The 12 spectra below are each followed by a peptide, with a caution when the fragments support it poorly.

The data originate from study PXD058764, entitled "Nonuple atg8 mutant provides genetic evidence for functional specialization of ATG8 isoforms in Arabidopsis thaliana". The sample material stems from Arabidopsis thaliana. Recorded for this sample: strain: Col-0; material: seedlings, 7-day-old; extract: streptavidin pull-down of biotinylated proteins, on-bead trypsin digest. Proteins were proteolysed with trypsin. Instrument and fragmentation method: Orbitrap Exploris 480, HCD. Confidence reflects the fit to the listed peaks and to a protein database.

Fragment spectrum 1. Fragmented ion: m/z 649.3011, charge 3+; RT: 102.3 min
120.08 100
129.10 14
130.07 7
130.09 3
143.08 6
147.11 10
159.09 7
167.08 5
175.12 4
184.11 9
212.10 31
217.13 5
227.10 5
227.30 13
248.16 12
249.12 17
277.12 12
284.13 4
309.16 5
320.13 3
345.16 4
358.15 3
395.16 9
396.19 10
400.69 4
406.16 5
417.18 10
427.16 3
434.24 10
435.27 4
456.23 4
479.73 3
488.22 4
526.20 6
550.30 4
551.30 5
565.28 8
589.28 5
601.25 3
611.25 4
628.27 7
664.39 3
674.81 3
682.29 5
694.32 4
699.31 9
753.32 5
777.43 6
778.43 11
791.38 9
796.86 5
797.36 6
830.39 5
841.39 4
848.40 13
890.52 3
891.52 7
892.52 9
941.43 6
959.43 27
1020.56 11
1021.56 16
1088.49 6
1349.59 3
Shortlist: no confident match

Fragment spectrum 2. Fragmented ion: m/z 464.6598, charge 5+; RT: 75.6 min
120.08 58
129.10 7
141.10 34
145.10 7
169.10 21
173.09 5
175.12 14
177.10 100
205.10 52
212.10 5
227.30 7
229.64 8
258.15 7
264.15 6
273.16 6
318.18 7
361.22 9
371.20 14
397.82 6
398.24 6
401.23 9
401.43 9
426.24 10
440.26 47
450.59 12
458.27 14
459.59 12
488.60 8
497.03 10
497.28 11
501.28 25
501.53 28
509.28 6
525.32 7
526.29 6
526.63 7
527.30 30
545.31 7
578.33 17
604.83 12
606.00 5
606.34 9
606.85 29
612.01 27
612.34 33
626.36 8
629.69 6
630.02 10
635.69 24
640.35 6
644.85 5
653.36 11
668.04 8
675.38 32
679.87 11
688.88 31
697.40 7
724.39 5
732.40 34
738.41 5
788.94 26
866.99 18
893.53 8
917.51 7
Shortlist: not identified

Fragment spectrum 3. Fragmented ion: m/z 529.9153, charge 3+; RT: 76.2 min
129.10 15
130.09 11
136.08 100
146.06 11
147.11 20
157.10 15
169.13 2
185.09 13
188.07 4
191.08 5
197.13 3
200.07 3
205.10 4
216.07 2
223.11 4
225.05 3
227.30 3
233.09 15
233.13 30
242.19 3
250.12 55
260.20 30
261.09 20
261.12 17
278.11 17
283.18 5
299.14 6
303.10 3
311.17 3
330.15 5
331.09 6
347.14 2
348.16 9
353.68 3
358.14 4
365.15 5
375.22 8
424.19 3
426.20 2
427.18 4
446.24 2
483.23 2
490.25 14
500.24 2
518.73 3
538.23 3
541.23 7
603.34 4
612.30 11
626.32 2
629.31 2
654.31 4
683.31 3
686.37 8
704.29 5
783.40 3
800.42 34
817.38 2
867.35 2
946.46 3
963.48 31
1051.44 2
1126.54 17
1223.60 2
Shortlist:
  NYSPYYNT(-h2o)IDDLK	0.90
Marked peaks: 136.08 -> imm(Y), 250.12 -> a2, 800.42 -> y7, 963.48 -> y8, 260.20 -> y2, 233.13 -> internal PY-CO, 261.09 -> b2-NH3, 147.11 -> y1, 261.12 -> internal PY, 1126.54 -> y9, 278.11 -> b2, 157.10 -> internal SP-CO, 129.10 -> y1-H2O, 490.25 -> y4, 185.09 -> internal SP, 130.09 -> y1-NH3, 612.30 -> y10++, 348.16 -> internal YSP, 686.37 -> y6, 375.22 -> y3, 330.15 -> internal YSP-H2O, 365.15 -> b3, 603.34 -> y5, 427.18 -> internal T(-h2o)IDD, 197.13 -> internal T(-h2o)I, 538.23 -> internal PYYN, 946.46 -> y8-NH3, 424.19 -> internal PYY, 783.40 -> y7-NH3, 311.17 -> internal NT(-h2o)I, 242.19 -> y2-H2O, 347.14 -> b3-H2O, 426.20 -> internal NT(-h2o)ID, 169.13 -> internal T(-h2o)I-CO, 1223.60 -> y10

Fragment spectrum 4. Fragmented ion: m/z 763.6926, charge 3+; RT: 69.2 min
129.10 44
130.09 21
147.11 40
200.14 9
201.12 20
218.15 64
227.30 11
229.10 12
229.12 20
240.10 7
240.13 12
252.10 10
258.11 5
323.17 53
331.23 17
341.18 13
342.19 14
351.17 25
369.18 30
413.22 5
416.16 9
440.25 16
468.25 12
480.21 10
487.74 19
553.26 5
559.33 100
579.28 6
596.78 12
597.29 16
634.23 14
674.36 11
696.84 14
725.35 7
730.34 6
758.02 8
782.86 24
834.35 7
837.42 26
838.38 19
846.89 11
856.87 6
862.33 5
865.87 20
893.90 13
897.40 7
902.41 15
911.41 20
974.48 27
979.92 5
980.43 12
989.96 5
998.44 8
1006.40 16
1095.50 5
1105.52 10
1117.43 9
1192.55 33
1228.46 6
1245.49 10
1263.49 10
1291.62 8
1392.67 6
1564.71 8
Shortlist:
  VET(-h2o)GVEQGDTVSMHYDPMIAK	0.85
Marked peaks: 559.33 -> y5, 218.15 -> y2, 129.10 -> y1-H2O, 147.11 -> y1, 1192.55 -> y10, 369.18 -> b4, 974.48 -> y8, 837.42 -> y7, 351.17 -> b4-H2O, 782.86 -> y14++, 130.09 -> y1-NH3, 865.87 -> b16++, 201.12 -> a2, 229.12 -> b2, 911.41 -> y16++, 838.38 -> y15-NH3++, 487.74 -> y8++, 331.23 -> y3, 597.29 -> b6, 440.25 -> a5, 902.41 -> y16-H2O++, 696.84 -> y12++, 342.19 -> internal PMI, 341.18 -> a4, 240.13 -> internal T(-h2o)GV, 468.25 -> b5, 980.43 -> b10-H2O, 229.10 -> internal PM, 596.78 -> y10++, 674.36 -> y6, 846.89 -> y15++, 1105.52 -> y9, 416.16 -> internal HYD, 200.14 -> y2-H2O, 1291.62 -> y11, 998.44 -> b10, 1564.71 -> y14, 758.02 -> prec-NH3+++, 897.40 -> b9, 240.10 -> internal EQ-H2O, 725.35 -> b7, 1392.67 -> y12, 579.28 -> b6-H2O, 856.87 -> b16-H2O++, 1095.50 -> y20++, 553.26 -> y9++, 979.92 -> b18++, 413.22 -> internal PMIA, 258.11 -> internal EQ

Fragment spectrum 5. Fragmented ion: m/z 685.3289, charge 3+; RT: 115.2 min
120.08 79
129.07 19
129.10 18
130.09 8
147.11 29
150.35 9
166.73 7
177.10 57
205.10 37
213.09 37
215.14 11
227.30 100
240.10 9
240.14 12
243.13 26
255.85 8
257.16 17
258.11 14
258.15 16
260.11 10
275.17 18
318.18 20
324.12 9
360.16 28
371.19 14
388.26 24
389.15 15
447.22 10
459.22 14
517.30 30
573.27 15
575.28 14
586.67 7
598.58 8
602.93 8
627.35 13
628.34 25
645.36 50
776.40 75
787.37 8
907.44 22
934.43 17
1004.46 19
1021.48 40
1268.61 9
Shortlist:
  GFLQ(deam)QPDFVNMMQEIQK	0.90
  GFLQQ(deam)PDFVNMMQEIQK	0.10
Positional isomers that this scan does not fully resolve.
Marked peaks, taking the likeliest candidate: 120.08 -> imm(F), 776.40 -> y6, 177.10 -> a2, 645.36 -> y5, 1021.48 -> y8, 213.09 -> internal PD, 205.10 -> b2, 517.30 -> y4, 147.11 -> y1, 360.16 -> internal PDF, 243.13 -> internal LQ(deam), 628.34 -> y5-NH3, 388.26 -> y3, 907.44 -> y7, 318.18 -> b3, 1004.46 -> y8-NH3, 275.17 -> y2, 129.10 -> y1-H2O, 257.16 -> y2-H2O, 934.43 -> b8, 258.15 -> y2-NH3, 389.15 -> internal MQE, 573.27 -> internal PDFVN, 575.28 -> b5, 459.22 -> internal PDFV, 258.11 -> internal Q(deam)Q, 371.19 -> internal LQ(deam)Q, 627.35 -> y5-H2O, 215.14 -> internal LQ(deam)-CO, 447.22 -> b4, 260.11 -> internal MQ, 787.37 -> b7, 130.09 -> y1-NH3

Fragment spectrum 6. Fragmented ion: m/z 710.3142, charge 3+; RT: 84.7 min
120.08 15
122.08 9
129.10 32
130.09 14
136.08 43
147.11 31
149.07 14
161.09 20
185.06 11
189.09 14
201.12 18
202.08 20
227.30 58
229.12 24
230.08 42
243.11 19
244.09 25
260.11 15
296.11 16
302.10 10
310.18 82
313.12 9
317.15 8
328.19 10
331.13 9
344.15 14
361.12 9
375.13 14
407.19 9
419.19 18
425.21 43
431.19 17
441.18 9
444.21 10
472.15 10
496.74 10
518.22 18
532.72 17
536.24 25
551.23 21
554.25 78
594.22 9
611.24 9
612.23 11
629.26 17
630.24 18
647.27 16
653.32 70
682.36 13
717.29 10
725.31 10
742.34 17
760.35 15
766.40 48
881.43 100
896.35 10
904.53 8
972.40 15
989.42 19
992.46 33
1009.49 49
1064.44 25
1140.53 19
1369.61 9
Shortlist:
  TSQNSELNN(deam)MQDLVEDYK	0.60
  TSQNSELN(deam)NMQDLVEDYK	0.35
Positional isomers that this scan does not fully resolve.
Marked peaks, taking the likeliest candidate: 881.43 -> y7, 310.18 -> y2, 554.25 -> y4, 653.32 -> y5, 1009.49 -> y8, 766.40 -> y6, 425.21 -> y3, 136.08 -> imm(Y), 230.08 -> internal NN(deam), 992.46 -> y8-NH3, 129.10 -> y1-H2O, 147.11 -> y1, 536.24 -> y4-H2O, 244.09 -> internal QD, 229.12 -> internal DL, 161.09 -> a2, 202.08 -> internal NS, 1140.53 -> y9, 243.11 -> internal QN, 989.42 -> b9, 518.22 -> b5, 201.12 -> internal DL-CO, 630.24 -> b6-NH3, 431.19 -> b4, 742.34 -> b7-H2O, 629.26 -> b6-H2O, 647.27 -> b6, 972.40 -> b9-NH3, 260.11 -> internal MQ, 760.35 -> b7, 344.15 -> internal VED, 375.13 -> internal N(deam)MQ, 189.09 -> b2, 130.09 -> y1-NH3, 328.19 -> internal DLV, 444.21 -> internal NSEL, 407.19 -> y3-H2O, 331.13 -> internal NSE, 361.12 -> internal NN(deam)M, 1369.61 -> y11, 313.12 -> internal NSE-H2O, 317.15 -> b3

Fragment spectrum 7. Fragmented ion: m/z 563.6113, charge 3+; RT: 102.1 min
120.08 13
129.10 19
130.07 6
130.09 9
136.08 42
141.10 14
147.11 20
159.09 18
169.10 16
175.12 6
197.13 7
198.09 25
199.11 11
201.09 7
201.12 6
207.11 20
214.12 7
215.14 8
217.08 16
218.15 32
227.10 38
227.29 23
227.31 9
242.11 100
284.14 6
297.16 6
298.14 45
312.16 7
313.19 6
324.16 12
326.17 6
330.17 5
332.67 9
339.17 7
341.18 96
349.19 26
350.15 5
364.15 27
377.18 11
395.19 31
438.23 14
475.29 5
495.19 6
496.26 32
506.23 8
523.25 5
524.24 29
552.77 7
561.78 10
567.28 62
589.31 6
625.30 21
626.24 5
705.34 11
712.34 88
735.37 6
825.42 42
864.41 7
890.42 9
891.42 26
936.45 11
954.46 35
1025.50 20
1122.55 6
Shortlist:
  (+26)-TNVPEPAELSEFMAK	0.85
Marked peaks: 242.11 -> b2, 341.18 -> b3, 712.34 -> y6, 567.28 -> b5, 298.14 -> internal EPA, 825.42 -> y7, 227.10 -> internal PE, 954.46 -> y8, 496.26 -> y4, 218.15 -> y2, 395.19 -> internal PEPA, 524.24 -> internal PEPAE, 364.15 -> internal SEF, 349.19 -> y3, 625.30 -> y5, 1025.50 -> y9, 147.11 -> y1, 129.10 -> y1-H2O, 169.10 -> internal PA, 217.08 -> internal SE, 438.23 -> b4, 141.10 -> internal PA-CO, 120.08 -> imm(F), 324.16 -> b3-NH3, 936.45 -> y8-H2O, 199.11 -> internal PE-CO, 561.78 -> y10++, 130.09 -> y1-NH3, 197.13 -> internal VP, 312.16 -> internal ELS-H2O, 552.77 -> y10-H2O++, 214.12 -> a2, 201.09 -> internal AE, 864.41 -> b8, 1122.55 -> y10, 735.37 -> b7, 313.19 -> a3, 495.19 -> internal SEFM, 326.17 -> internal VPE, 201.12 -> y2-NH3, 330.17 -> internal ELS, 350.15 -> internal FMA

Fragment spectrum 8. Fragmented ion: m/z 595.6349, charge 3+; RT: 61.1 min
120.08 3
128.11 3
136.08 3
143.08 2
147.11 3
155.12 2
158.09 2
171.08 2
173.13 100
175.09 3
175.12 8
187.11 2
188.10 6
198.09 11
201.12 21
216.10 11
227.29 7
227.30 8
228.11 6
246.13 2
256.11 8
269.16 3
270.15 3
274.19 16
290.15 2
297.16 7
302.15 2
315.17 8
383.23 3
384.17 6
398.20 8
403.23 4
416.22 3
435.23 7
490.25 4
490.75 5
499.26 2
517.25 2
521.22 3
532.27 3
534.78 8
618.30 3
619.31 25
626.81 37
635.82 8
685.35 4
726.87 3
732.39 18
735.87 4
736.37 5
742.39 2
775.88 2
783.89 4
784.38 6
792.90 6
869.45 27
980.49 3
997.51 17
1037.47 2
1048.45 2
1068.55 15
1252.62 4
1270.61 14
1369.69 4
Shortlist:
  SLNTVW(ox)AQHLSEEVR	0.90
Marked peaks: 173.13 -> a2, 626.81 -> y10-H2O++, 869.45 -> y7, 619.31 -> y5, 201.12 -> b2, 732.39 -> y6, 997.51 -> y8, 274.19 -> y2, 1068.55 -> y9, 1270.61 -> y10, 198.09 -> internal NT-H2O, 216.10 -> internal NT, 175.12 -> y1, 398.20 -> b4-H2O, 315.17 -> b3, 534.78 -> y9++, 635.82 -> y10++, 297.16 -> b3-H2O, 435.23 -> y7++, 784.38 -> y13-NH3++, 792.90 -> y13++, 188.10 -> internal NT-CO, 490.75 -> y8-NH3++, 736.37 -> y12++ 13C, 685.35 -> y11++, 783.89 -> y13-H2O++, 403.23 -> y3, 735.87 -> y12++, 490.25 -> y8-H2O++, 1369.69 -> y11, 1252.62 -> y10-H2O, 532.27 -> y4, 416.22 -> b4, 980.49 -> y8-NH3, 726.87 -> y12-H2O++, 499.26 -> y8++, 302.15 -> internal VW(ox), 158.09 -> y1-NH3

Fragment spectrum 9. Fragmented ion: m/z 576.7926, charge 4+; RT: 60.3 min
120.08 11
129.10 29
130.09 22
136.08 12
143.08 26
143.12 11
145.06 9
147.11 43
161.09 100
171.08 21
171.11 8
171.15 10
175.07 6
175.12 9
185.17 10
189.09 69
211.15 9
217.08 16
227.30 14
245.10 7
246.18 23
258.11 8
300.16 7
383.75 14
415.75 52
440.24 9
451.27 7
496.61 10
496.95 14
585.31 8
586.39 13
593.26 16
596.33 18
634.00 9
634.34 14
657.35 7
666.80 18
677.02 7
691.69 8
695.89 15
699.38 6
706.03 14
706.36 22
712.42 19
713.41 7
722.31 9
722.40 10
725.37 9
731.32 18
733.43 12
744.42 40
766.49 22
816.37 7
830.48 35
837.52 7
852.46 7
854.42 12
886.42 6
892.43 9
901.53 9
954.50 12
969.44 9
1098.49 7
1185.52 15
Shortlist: no reliable match

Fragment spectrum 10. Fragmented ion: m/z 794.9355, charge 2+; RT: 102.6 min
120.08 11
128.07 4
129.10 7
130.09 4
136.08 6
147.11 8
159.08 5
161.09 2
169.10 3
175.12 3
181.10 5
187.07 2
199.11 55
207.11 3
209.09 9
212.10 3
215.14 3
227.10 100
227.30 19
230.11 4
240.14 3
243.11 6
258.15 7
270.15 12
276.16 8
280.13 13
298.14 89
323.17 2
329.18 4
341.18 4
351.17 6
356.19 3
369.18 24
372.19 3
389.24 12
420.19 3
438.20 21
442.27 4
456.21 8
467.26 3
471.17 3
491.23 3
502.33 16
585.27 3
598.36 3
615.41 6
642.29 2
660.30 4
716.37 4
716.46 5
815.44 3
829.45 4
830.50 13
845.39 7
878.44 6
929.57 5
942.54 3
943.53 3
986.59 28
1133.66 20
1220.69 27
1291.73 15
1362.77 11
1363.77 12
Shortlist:
  (+26)-EAAASFGVNTILLEK	0.85
Marked peaks: 227.10 -> b2, 298.14 -> b3, 199.11 -> a2, 986.59 -> y9, 1220.69 -> y11, 369.18 -> b4, 438.20 -> b5-H2O, 1133.66 -> y10, 502.33 -> y4, 1291.73 -> y12, 830.50 -> y7, 280.13 -> b3-H2O, 270.15 -> a3, 1363.77 -> y13 13C, 389.24 -> y3, 1362.77 -> y13, 120.08 -> imm(F), 209.09 -> b2-H2O, 456.21 -> b5, 276.16 -> y2, 147.11 -> y1, 258.15 -> y2-H2O, 129.10 -> y1-H2O, 351.17 -> b4-H2O, 615.41 -> y5, 159.08 -> internal AS, 716.46 -> y6, 929.57 -> y8, 442.27 -> internal NTIL, 660.30 -> b7, 128.07 -> a1, 329.18 -> internal NTI, 130.09 -> y1-NH3, 341.18 -> a4, 230.11 -> internal AAS, 212.10 -> internal AAS-H2O, 372.19 -> internal GVNT, 215.14 -> internal TI, 585.27 -> b6-H2O, 642.29 -> b7-H2O

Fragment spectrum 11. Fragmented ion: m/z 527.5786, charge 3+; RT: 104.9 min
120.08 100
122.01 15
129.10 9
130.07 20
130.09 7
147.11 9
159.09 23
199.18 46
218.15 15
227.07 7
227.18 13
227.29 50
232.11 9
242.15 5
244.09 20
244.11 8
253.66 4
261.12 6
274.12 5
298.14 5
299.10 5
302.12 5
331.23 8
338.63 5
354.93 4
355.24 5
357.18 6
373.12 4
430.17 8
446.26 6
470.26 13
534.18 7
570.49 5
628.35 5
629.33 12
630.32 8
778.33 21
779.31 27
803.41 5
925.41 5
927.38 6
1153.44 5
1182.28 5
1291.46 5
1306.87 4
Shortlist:
  LIQDWFC(mmts)NS(-h2o)DIAK	0.85
Marked peaks: 120.08 -> imm(F), 199.18 -> a2, 159.09 -> imm(W), 778.33 -> y7, 244.09 -> internal QD, 218.15 -> y2, 227.18 -> b2, 470.26 -> b4, 629.33 -> y6, 129.10 -> y1-H2O, 147.11 -> y1, 331.23 -> y3, 430.17 -> internal QDW, 130.09 -> y1-NH3, 357.18 -> internal IQD, 446.26 -> y4, 274.12 -> internal DW-CO, 355.24 -> b3, 302.12 -> internal DW, 242.15 -> internal IQ, 803.41 -> b6, 298.14 -> internal S(-h2o)DI, 299.10 -> internal NS(-h2o)D

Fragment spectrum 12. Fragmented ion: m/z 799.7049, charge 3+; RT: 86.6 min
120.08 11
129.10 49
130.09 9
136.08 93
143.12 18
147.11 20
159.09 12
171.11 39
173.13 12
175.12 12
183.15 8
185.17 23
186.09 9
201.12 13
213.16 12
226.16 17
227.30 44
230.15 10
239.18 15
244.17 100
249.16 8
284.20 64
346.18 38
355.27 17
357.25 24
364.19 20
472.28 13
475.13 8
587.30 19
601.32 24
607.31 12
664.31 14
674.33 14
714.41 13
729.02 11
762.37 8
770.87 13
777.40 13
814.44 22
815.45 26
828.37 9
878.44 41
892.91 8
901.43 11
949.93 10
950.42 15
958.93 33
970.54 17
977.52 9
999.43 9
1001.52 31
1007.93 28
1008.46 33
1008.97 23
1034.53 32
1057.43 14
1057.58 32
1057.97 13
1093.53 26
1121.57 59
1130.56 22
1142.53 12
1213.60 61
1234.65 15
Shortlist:
  LGLVDDEDTKT(ph)EGETIEDLPK	0.95
Marked peaks: 244.17 -> y2, 284.20 -> b3, 1213.60 -> y11-H3PO4, 129.10 -> y1-H2O, 171.11 -> b2, 958.93 -> y17-H3PO4++, 1001.52 -> y9, 1007.93 -> y17++, 1093.53 -> y20-H3PO4++, 815.45 -> y7, 357.25 -> y3, 601.32 -> y5, 185.17 -> internal LV-CO, 1130.56 -> y10, 147.11 -> y1, 143.12 -> a2, 226.16 -> y2-H2O, 950.42 -> y16++, 714.41 -> y6, 770.87 -> y13++, 472.28 -> y4, 607.31 -> y11-H3PO4++, 213.16 -> internal LV, 1142.53 -> y20++, 901.43 -> y16-H3PO4++, 230.15 -> internal TK, 130.09 -> y1-NH3, 828.37 -> y14++, 892.91 -> y15++, 475.13 -> internal DDED